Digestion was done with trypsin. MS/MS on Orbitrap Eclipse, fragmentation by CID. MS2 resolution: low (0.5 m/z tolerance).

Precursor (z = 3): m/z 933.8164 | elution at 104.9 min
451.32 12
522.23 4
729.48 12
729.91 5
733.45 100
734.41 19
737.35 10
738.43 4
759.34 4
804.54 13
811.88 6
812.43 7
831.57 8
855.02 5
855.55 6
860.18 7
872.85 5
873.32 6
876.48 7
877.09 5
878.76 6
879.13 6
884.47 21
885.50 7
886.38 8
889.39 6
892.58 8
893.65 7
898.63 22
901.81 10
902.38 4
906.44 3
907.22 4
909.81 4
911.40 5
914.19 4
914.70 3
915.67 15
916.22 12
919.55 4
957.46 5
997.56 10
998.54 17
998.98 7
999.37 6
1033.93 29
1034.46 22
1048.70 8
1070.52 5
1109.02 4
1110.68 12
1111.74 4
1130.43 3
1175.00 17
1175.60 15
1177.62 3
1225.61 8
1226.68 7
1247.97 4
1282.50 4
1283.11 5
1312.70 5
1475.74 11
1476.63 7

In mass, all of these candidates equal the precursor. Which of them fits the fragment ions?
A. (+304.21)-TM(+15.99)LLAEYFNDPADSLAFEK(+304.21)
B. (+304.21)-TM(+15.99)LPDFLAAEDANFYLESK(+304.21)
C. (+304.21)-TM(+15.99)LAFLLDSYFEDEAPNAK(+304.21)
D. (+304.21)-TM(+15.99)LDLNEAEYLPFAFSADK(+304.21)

Option C. b and y ions with a match: 3 for A, 3 for B, 14 for C and 2 for D.

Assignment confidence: 99%
Annotated peaks:
| m/z | ion |
|---|---|
| 451.32 | y1 |
| 733.45 | y4 |
| 804.54 | y5 |
| 1048.70 | y7 |
| 1177.62 | y8 |
| 901.81 | y13(2+) |
| 737.35 | b4 |
| 884.47 | b5 |
| 997.56 | b6 |
| 1110.68 | b7 |
| 1225.61 | b8 |
| 1312.70 | b9 |
| 1475.74 | b10 |
| 811.88 | b11(2+) |
| 876.48 | b12(2+) |
| 998.54 | b14(2+) |
| 1033.93 | b15(2+) |
| 1175.00 | b18(2+) |
| 729.48 | b10-18(2+) |
| 734.41 | y4 isotope |
| 885.50 | b5 isotope |
| 1111.74 | b7 isotope |
| 1226.68 | b8 isotope |
| 1476.63 | b10 isotope |